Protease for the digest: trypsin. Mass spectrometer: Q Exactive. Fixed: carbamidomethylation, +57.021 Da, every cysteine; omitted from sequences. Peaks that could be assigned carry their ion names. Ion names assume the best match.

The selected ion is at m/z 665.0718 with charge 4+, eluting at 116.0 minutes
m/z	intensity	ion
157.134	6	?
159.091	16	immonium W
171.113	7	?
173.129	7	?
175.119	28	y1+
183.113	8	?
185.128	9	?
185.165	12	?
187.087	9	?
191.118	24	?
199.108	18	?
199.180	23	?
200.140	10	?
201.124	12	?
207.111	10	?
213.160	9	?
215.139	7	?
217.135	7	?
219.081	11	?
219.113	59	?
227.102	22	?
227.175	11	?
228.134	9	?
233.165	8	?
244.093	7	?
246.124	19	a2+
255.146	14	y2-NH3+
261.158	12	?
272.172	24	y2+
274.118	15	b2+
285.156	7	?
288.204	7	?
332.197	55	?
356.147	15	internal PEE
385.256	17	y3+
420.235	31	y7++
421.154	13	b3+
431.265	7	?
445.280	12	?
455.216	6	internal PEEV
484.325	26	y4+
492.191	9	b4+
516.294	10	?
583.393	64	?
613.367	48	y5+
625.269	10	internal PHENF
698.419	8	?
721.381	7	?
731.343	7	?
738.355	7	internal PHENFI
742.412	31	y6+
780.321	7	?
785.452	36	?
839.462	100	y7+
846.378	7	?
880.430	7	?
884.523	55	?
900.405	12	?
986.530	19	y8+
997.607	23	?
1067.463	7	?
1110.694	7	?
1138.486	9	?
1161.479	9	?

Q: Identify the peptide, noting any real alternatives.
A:
  SWM[Oxidation]AAQDQPHENFIFPEEVLPR | very strong

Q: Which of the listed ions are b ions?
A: b2, b3 and b4.

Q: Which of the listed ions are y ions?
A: y1, y2, y3, y4, y5, y6, y7 and y8.

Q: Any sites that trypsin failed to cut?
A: Missed sites: 0.

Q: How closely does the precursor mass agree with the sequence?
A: The computed m/z is 665.0668; the error is therefore +7.5 ppm.